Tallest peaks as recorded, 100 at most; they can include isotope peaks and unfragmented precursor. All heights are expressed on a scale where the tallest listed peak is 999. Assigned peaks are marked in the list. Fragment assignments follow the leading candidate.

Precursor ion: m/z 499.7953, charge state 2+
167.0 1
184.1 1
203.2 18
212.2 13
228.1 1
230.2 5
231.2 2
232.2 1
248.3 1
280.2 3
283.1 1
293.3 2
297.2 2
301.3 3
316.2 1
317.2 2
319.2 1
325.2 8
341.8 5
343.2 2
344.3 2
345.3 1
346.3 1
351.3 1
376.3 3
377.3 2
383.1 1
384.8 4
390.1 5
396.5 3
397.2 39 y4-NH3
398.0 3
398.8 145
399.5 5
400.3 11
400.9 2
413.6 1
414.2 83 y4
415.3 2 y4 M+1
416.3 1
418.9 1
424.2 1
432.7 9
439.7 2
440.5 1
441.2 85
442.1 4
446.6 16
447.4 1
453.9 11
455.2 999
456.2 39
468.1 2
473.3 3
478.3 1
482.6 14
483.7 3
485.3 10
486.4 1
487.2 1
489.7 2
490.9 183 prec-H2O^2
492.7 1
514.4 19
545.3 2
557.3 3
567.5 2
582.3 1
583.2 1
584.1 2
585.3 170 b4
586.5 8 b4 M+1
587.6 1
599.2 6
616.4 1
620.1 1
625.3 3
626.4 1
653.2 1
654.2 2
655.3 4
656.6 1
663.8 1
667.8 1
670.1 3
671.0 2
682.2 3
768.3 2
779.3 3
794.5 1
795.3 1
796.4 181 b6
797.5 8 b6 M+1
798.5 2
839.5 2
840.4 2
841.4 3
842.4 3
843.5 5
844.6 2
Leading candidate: (+229.16)-AVNAPNLA 0.99
Modified residues: a TMT 6/10/11-plex tag on the N-terminus
Elemental formula: C41[13C]4H76N11[15N]O13
Share of listed intensity explained: 30%
Bonds covered: 2 of 7
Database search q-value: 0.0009
Measured neutral mass: 997.576 Da
Residues the ladder does not order: A1-A4, P5-N6, L7-A8

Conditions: Sample species: Paratrimastix pyriformis. Sample details: material: cells; tmt channels: differential centrifugation subcellular fractions (LOPIT). Proteins were proteolysed with trypsin. The measurements used Orbitrap Fusion as the mass spectrometer and CID for fragmentation. The fragment scans are low resolution (about ±0.5 m/z).